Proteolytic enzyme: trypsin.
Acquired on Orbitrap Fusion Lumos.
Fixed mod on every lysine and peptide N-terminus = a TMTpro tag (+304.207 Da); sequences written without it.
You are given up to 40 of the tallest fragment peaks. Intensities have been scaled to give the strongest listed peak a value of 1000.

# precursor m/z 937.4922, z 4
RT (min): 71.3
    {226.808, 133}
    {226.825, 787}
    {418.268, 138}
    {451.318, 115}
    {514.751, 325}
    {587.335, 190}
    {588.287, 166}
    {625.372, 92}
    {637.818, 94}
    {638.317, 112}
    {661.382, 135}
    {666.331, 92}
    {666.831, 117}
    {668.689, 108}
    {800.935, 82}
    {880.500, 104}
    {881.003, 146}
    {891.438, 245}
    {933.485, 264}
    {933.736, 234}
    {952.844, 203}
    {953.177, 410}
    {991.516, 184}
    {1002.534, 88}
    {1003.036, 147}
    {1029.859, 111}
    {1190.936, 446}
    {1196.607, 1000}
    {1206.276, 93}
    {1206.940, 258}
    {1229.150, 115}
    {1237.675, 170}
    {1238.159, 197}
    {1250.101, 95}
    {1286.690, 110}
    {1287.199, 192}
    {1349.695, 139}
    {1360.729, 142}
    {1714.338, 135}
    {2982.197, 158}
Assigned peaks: [(418.268, "y4++"), (451.318, "y1"), (514.751, "b7++"), (587.335, "y12+++"), (588.287, "b8++"), (625.372, "y8++"), (637.818, "b9++"), (638.317, "b9++ isotope"), (661.382, "b4"), (666.331, "b10++"), (666.831, "b10++ isotope"), (668.689, "y14+++"), (880.500, "y12++"), (881.003, "y12++ isotope"), (891.438, "b6"), (952.844, "y22+++"), (953.177, "y22+++ isotope"), (1002.534, "y14++"), (1003.036, "y14++ isotope"), (1286.690, "y20++"), (1287.199, "y20++ isotope")]
Candidates:
  GLADDDHFVGLAIDEDRQPELTAERVEK (90%)
Formula: C150[13C]14H262N40[15N]4O55
Precursor error: -0.3 ppm
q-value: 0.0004
Measured neutral mass: 3745.940 Da